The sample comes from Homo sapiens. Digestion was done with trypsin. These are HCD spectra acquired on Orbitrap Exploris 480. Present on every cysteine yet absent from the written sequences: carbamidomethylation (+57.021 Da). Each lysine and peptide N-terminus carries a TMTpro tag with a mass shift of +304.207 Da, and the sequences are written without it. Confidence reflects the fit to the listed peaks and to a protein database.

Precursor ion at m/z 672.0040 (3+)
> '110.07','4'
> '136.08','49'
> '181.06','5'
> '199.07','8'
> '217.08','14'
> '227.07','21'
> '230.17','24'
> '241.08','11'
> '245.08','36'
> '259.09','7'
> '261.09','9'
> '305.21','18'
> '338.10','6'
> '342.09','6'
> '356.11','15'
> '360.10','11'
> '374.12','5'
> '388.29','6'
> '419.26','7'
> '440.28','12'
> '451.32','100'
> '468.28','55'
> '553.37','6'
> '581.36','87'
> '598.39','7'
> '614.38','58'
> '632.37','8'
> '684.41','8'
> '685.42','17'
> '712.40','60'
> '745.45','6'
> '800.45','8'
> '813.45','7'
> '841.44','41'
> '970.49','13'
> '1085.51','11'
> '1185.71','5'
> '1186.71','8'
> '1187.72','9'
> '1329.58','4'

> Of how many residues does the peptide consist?
Residues: 11.

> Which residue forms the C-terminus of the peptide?
K, lysine.

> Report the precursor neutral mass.
First m/z − 1.00728, then × 3: 2012.990 Da.

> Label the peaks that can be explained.
451.32 → y1
614.38 → y2
685.42 → y3
800.45 → y4
468.28 → b1
581.36 → b2
712.40 → b3
841.44 → b4
970.49 → b5
1085.51 → b6
1329.58 → b8
440.28 → a1
553.37 → a2
684.41 → a3
813.45 → a4
217.08 → ED-CO internal
227.07 → ED-H2O internal
241.08 → EE-H2O internal
245.08 → ED internal
259.09 → EE internal
261.09 → ME internal
342.09 → DED-H2O internal
356.11 → EED-H2O internal
360.10 → DED internal
374.12 → EED internal
136.08 → immonium Y
305.21 → intact tag

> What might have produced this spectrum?
YLMEEDEDAYK
Match probability: 99%

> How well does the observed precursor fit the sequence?
The computed m/z is 672.0039; the error is therefore +0.2 ppm.

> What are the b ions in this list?
b1, b2, b3, b4, b5, b6 and b8.